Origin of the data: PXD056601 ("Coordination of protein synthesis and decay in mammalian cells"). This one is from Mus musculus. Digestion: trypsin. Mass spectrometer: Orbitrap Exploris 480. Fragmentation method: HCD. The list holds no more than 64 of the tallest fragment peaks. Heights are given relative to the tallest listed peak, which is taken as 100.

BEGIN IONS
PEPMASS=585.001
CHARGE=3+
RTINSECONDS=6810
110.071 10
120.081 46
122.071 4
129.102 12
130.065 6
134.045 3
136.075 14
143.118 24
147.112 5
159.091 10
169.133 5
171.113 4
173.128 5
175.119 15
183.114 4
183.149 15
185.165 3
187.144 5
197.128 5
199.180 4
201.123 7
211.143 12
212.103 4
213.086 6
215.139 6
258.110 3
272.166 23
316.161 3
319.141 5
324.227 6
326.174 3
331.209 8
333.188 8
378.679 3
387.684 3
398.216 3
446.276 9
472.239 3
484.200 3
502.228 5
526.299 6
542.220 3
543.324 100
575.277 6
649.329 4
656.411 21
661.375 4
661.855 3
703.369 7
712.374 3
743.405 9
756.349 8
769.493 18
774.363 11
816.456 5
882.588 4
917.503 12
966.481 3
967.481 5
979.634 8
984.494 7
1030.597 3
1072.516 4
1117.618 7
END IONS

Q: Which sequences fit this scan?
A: LTEQSNTPLLLPLSAR
Match probability: 99%

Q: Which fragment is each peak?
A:
ion	m/z
y1	175.119
y3	333.188
y4	446.276
y5	543.324
y5^2	272.166
y6	656.411
y7	769.493
y9	979.634
b2	215.139
b4	472.239
b7	774.363
b9	984.494
y3-NH3	316.161
y5-NH3	526.299
b2-H2O	197.128
b3-H2O	326.174
b7-H2O	756.349
b9-H2O	966.481
b9-NH3	967.481
a2	187.144
LS-CO internal	173.128
LS-H2O internal	183.114
PL-CO internal	183.149
LS internal	201.123
PL internal	211.143
EQ internal	258.110
PLL internal	324.227